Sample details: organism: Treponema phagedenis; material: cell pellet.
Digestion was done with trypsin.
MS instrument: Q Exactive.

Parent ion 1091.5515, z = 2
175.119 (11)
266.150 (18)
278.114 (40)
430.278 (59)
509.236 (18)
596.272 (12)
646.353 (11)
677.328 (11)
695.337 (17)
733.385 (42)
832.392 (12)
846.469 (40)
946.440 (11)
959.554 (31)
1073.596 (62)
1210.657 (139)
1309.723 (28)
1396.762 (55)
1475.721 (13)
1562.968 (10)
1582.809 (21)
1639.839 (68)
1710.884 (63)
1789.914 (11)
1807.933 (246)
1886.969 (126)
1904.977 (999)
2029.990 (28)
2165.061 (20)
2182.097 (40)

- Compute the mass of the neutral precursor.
  2181.088 Da, obtained as 2 × (m/z − 1.00728).

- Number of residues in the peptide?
  Residue count: 21.

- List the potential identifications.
  #1 YNPPAGGESVHNLLSTDLAAR (confidence 0.99)

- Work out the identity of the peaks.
  y_1 = 175.119, y_4 = 430.278, y_6 = 646.353, y_7 = 733.385, y_8 = 846.469, y_9 = 959.554, y_10 = 1073.596, y_11 = 1210.657, y_12 = 1309.723, y_13 = 1396.762, y_15 = 1582.809, y_16 = 1639.839, y_17 = 1710.884, y_18 = 1807.933, y_19 = 1904.977, b_2 = 278.114, y_18-H2O = 1789.914, y_19-H2O = 1886.969, p = 2182.097, internal-PPA = 266.150, internal-PPAGGE = 509.236